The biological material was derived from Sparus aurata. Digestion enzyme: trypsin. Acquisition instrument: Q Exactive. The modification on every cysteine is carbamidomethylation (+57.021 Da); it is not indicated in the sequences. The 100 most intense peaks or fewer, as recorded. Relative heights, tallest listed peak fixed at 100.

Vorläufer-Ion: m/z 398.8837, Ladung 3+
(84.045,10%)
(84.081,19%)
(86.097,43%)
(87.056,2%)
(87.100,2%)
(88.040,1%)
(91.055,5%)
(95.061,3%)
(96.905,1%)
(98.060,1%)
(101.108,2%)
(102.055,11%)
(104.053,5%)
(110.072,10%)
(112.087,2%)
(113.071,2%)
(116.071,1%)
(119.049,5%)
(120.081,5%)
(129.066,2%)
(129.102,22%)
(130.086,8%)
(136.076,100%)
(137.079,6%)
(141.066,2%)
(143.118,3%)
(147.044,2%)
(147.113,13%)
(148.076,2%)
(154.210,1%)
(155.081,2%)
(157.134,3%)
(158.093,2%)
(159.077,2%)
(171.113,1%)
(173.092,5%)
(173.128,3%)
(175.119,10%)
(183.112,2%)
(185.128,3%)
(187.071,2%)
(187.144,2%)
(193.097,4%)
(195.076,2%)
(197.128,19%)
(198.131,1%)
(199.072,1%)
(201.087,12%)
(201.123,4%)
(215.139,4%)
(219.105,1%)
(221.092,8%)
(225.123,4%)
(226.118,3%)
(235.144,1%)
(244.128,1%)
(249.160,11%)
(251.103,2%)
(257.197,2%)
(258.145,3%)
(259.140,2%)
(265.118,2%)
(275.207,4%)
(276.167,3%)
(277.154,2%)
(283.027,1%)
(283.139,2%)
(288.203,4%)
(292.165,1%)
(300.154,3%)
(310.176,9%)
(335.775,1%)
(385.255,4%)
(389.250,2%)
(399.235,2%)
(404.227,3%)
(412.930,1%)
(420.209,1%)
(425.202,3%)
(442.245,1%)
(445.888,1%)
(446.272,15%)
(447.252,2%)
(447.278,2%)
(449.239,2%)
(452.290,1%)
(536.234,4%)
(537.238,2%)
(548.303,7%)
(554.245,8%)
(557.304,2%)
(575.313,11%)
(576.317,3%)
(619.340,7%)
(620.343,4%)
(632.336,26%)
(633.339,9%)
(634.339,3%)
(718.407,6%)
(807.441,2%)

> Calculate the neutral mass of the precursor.
Using (m/z − 1.00728) × 3, the mass is 1193.629 Da.

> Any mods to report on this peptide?
No.

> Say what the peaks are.
y1 +K (147.11) | y2 +K (275.21) | y4 +GD (447.25) | y5 +T (548.30) | y6 +A (619.34) | y6(2+) (310.18) | y7 +V (718.41) | b2 +YL (277.15) | y1-H2O (129.10) | y1-NH3 (130.09) | y2-H2O (257.20) | a2 (249.16) | internal AEV (300.15) | Imm-E-H2O (84.05) | Imm-K-NH3 (84.08) | Imm-L/I (86.10) | Imm-D (88.04) | Imm-K (101.11) | Imm-E (102.06) | Imm-Y (136.08) | Imm-L/I iso1 (87.10) | Imm-Y iso1 (137.08) | y6 iso1 (620.34)

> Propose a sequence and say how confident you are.
YLAEVATGDKK
How sure: almost certain

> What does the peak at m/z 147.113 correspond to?
At m/z 147.113 the ion is y1, which denotes the last residue (K), charge 1+.

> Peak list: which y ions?
y1, y2, y4, y5, y6 and y7.

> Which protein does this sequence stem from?
Tyrosine 3-monooxygenase/tryptophan 5-monooxygenase activation protein, beta polypeptide like (LOC115567184, A0A671V5M6), residues 132 to 142.

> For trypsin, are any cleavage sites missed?
1 in total, after K10.